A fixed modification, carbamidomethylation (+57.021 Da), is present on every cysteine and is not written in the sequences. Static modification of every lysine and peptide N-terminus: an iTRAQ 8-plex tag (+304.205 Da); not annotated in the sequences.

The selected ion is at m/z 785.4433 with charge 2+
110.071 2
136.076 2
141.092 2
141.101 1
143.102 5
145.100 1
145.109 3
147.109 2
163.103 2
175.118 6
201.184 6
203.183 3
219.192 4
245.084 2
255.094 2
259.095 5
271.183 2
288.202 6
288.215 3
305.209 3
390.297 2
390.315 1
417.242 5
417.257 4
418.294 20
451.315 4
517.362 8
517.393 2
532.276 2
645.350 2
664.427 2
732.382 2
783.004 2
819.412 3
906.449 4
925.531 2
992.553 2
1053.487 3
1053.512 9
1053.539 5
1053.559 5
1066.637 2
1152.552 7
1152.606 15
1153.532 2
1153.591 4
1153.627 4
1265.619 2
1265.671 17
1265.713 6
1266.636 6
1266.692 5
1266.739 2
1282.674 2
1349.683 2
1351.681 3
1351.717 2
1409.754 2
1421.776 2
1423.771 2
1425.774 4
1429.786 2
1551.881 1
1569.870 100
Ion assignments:
175.118: y1
288.202: y2
417.242: y3
532.276: y4
645.350: y5
732.382: y6
819.412: y7
906.449: y8
1053.512: y9
418.294: b1
517.362: b2
664.427: b3
925.531: b6
1153.627: b8
1282.674: b9
390.297: a1
1569.870: precursor
305.209: tag ion
Ranked matches:
1. LVFSSSLDELR: confident, 99%
Mods: only the fixed ones; Formula: C63[13C]7H116N17[15N]O22; Theoretical neutral mass: 1568.8717 Da; Bond coverage: 10 of 10; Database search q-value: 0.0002; Protein: Uncharacterized protein (Ahy_B06g086101, A0A444YWS5); Species: Arachis hypogaea; Precursor neutral mass: 1568.872 Da

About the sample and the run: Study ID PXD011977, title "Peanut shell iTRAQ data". The biological source of the sample is Arachis hypogaea. Proteolytic enzyme: trypsin. The instrument used was TripleTOF 5600.